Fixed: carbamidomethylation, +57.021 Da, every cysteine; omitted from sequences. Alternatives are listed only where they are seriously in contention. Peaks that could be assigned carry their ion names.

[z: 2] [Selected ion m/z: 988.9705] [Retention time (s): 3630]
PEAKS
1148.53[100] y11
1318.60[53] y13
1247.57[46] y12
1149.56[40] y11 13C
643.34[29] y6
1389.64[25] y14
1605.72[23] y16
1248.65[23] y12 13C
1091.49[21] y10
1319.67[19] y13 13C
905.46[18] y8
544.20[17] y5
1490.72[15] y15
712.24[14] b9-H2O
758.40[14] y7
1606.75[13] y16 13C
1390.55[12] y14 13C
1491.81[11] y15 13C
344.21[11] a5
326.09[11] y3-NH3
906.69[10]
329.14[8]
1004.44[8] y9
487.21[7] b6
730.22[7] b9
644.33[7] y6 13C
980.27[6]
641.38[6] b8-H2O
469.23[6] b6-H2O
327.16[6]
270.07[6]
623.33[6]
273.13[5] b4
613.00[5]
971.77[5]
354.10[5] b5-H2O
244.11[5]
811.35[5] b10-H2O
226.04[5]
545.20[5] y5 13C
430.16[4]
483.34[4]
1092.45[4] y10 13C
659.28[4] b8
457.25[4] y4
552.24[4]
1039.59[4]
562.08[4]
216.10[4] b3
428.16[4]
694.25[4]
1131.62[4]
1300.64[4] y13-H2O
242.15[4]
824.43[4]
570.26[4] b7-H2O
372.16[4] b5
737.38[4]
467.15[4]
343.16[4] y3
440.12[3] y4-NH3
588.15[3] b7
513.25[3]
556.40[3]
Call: GTGGVDTAAVGSVFDVSNAD(-h2o)R - probable
Chemical formula: C82H129N25O32
Share of listed intensity explained: 84%
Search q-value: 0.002
Organism: Homo sapiens

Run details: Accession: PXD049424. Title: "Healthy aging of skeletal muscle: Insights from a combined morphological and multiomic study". In terms of species, the sample is from Homo sapiens. Recorded for this sample: material: skeletal muscle biopsy; clinical group: healthy (no neuromuscular disorder); extract: whole tissue protein lysate, tryptic digest. The protein sample was treated with trypsin for digestion. MS2 spectra: HCD, acquired on Orbitrap Fusion Lumos. The fragment scans are low resolution (about ±0.5 m/z).